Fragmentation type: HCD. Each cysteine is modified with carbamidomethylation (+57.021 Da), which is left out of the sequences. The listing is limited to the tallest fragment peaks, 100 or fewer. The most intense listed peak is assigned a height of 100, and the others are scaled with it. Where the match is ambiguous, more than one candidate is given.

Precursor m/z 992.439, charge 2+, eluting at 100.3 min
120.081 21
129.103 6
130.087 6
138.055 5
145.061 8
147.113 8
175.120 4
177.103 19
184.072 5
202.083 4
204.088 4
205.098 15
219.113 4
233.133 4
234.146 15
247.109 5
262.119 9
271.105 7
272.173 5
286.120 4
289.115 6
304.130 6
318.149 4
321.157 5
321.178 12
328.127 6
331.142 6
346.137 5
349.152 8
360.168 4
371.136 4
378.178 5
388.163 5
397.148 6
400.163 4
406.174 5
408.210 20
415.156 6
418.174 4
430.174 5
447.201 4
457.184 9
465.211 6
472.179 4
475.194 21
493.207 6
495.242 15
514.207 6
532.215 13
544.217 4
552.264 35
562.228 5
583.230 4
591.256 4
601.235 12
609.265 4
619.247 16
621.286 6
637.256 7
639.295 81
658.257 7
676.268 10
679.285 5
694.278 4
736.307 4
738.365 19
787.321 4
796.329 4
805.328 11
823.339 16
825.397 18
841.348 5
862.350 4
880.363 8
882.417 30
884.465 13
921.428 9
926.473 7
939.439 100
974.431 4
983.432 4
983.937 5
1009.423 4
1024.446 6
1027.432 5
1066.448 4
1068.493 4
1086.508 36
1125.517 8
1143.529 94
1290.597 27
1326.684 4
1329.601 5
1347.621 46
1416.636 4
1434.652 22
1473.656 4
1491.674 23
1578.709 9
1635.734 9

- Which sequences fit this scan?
  1. GFGSGSGSGFGFGGSVSGSSSSK (confidence 0.99)

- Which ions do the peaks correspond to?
  939.439 → y11
1143.529 → y13
639.295 → y7
1347.621 → y15
1086.508 → y12
552.264 → y6
882.417 → y10
1290.597 → y14
1491.674 → y17
1434.652 → y16
475.194 → b6-H2O
120.081 → imm F
408.210 → y4
177.103 → a2
738.365 → y8
825.397 → y9
823.339 → b10-H2O
619.247 → b8-H2O
205.098 → b2
495.242 → y5
234.146 → y2
532.215 → b7-H2O
321.178 → y3
676.268 → b9-H2O
1578.709 → y18
921.428 → y11-H2O
262.119 → b3
1635.734 → y19
145.061 → int GS
349.152 → b4
147.113 → y1
880.363 → b11-H2O
1125.517 → y13-H2O
637.256 → b8
465.211 → a6
493.207 → b6
129.103 → y1-H2O
331.142 → b4-H2O
621.286 → y7-H2O
289.115 → int GSGS
130.087 → y1-NH3
841.348 → b10
983.937 → parent-H2O++ iso1
1027.432 → b12-H2O
388.163 → b5-H2O
184.072 → int GSG-H2O
378.178 → a5
1329.601 → y15-H2O
406.174 → b5
321.157 → a4
1473.656 → y17-H2O
983.432 → parent-H2O++
609.265 → a8
1416.636 → y16-H2O
694.278 → b9
202.083 → int GSG
1068.493 → y12-H2O